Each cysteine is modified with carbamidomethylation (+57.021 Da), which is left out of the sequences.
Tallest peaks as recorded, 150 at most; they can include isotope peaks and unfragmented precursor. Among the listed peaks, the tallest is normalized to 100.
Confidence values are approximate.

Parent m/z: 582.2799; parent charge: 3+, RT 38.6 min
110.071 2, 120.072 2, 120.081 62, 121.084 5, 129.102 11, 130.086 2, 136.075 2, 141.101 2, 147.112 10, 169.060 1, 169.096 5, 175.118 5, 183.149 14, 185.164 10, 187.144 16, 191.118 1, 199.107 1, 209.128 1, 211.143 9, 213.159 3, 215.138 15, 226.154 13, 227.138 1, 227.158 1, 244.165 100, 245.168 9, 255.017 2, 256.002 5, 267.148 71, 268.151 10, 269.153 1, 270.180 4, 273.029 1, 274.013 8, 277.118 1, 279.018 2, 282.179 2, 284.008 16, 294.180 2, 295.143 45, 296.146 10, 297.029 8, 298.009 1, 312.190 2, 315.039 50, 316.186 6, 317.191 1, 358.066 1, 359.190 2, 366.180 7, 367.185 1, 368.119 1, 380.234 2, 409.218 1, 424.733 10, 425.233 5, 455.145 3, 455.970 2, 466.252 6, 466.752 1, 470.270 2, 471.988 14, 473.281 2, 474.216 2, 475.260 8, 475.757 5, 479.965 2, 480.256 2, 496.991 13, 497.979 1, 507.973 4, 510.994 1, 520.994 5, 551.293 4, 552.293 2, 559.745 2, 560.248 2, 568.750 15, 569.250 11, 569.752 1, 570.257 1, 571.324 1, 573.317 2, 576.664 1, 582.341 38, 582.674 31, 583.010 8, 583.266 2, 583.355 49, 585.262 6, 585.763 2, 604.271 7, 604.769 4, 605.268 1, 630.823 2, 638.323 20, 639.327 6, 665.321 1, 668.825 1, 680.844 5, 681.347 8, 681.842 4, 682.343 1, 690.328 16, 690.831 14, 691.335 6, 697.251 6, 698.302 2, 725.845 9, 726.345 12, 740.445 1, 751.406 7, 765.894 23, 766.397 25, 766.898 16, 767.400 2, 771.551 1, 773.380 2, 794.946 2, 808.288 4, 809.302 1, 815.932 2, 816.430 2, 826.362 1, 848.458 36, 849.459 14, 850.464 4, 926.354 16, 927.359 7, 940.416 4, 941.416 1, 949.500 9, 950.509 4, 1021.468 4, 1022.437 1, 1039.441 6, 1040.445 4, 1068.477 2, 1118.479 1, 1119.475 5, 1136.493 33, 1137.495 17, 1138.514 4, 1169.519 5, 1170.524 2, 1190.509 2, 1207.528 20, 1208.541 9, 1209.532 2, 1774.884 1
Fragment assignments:
  110.071 immonium H
  120.081 immonium F
  121.084 immonium F isotope
  129.102 y1-H2O
  130.086 y1-NH3
  147.112 y1
  226.154 y2-H2O
  227.138 y2-NH3
  227.158 y2-H2O isotope
  244.165 y2
  245.168 y2 isotope
  267.148 a2
  268.151 a2 isotope
  269.153 a2 2nd isotope
  282.179 internal APL
  294.180 internal PLT-H2O
  295.143 b2
  296.146 b2 isotope
  312.190 internal PLT
  359.190 y3
  366.180 b3
  367.185 b3 isotope
  368.119 internal HDD
  474.216 y4
  585.262 y10^2+
  585.763 y10^2+ isotope
  690.328 y12^2+
  690.831 y12^2+ isotope
  691.335 y12^2+ 2nd isotope
  698.302 y6
  725.845 y13^2+
  726.345 y13^2+ isotope
  826.362 y7
  940.416 y8
  941.416 y8 isotope
  1068.477 y9
  1169.519 y10
  1170.524 y10 isotope
Leading candidate: FFAPLTQNQSHDDPK, probability 0.99
Elemental formula: C78H113N21O25 | Calculated mass: 1743.8216 Da | Precursor error: -2.2 ppm | Cleavages seen: 11 of 14 | Protein: tRNA (guanine-N(7)-)-methyltransferase (METTL1, Q9UBP6) | Protein positions: 53-67

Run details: Taxonomy: Homo sapiens. The experiment used HCD for fragmentation.